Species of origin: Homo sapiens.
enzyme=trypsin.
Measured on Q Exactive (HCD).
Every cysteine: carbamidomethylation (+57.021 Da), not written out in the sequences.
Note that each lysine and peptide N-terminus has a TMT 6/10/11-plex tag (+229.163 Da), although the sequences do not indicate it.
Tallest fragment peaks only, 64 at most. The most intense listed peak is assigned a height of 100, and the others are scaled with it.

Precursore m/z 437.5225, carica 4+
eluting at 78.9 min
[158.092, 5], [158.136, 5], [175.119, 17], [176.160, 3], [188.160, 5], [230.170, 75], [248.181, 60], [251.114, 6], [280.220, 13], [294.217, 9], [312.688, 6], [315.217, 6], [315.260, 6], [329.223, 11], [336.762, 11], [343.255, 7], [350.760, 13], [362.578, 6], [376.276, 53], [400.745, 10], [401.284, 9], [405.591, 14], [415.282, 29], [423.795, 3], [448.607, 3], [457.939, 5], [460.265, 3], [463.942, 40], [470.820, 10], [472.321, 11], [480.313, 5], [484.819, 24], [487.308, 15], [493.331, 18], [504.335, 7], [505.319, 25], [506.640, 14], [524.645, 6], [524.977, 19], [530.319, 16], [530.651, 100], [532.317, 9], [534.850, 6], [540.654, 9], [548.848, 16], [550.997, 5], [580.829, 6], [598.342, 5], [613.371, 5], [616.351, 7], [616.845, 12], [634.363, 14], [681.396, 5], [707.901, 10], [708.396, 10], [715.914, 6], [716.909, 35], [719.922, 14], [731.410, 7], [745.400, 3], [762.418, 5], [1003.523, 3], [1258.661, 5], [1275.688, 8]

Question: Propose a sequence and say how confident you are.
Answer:
#1 KIERQEEK | 95%

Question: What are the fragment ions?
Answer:
| m/z | ion |
|---|---|
| 230.170 | cleaved tag |
| 294.217 | b1^2 |
| 329.223 | b4^3 |
| 350.760 | b2^2 |
| 376.276 | y1 |
| 415.282 | b3^2 |
| 457.939 | b7^3 |
| 484.819 | b4-NH3^2 |
| 487.308 | y2-H2O |
| 493.331 | b4^2 |
| 505.319 | y2 |
| 548.848 | b5-NH3^2 |
| 580.829 | y7^2 |
| 613.371 | b6-NH3^2 |
| 616.351 | y3-H2O |
| 634.363 | y3 |
| 745.400 | y4-NH3 |
| 762.418 | y4 |

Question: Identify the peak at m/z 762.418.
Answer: The peak at m/z 762.418 is the ion y4, which here means the last 4 residues (QEEK), charge 1+.

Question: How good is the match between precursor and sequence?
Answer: The deviation from the calculated m/z of 437.5225 is 0.0 ppm.

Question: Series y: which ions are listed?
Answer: y1, y2, y3, y4 and y7.